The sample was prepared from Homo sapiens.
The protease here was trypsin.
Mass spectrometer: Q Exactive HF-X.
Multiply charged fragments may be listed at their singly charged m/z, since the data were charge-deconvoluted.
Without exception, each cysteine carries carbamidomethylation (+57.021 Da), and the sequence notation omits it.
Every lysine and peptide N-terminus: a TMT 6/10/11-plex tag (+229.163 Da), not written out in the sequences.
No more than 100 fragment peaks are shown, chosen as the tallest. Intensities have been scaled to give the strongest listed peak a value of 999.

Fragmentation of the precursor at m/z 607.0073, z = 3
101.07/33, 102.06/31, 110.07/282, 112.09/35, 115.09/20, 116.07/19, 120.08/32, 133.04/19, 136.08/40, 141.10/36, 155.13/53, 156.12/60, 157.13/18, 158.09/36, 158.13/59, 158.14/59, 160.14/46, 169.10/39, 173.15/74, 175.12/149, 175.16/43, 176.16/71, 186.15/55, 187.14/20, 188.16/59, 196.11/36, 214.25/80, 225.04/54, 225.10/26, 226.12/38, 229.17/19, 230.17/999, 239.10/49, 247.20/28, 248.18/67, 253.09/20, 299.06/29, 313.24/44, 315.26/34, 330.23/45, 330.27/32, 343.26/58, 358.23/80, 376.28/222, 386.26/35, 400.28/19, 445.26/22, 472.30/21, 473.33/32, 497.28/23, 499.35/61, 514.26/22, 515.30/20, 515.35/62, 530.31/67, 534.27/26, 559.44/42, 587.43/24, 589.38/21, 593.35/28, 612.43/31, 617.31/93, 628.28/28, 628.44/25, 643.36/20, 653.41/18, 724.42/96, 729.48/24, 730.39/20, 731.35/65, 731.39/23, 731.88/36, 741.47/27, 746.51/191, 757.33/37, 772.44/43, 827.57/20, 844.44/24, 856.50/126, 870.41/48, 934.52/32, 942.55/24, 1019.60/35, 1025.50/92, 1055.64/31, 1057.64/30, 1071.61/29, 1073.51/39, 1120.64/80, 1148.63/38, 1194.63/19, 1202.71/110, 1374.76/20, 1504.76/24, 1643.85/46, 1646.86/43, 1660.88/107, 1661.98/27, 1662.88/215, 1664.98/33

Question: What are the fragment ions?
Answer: 101.07 -> imm. Q, 112.09 -> imm. R-NH3, 230.17 -> whole tag, 330.23 -> a1+, 358.23 -> b1+, 376.28 -> y1+, 445.26 -> b2+, 515.35 -> y2-NH3+, 593.35 -> y8-NH3++, 617.31 -> b4+, 628.44 -> y3-NH3+, 729.48 -> y4-NH3+, 731.35 -> b5+, 731.39 -> y11++, 746.51 -> y4+, 844.44 -> b6+, 1073.51 -> b8+, 1202.71 -> y8+, 1374.76 -> y10+

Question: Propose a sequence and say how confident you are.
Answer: QSGDNLNDTLRK - 0.99

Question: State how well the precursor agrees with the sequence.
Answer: 0.0 ppm, based on a calculated m/z of 607.0073.

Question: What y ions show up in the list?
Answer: y1, y4, y8, y10 and y11.

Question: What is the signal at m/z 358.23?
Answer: That peak, m/z 358.23, is b1+: the first residue (Q), charge 1+.

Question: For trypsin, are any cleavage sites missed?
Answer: The number of missed sites is 1: after R11.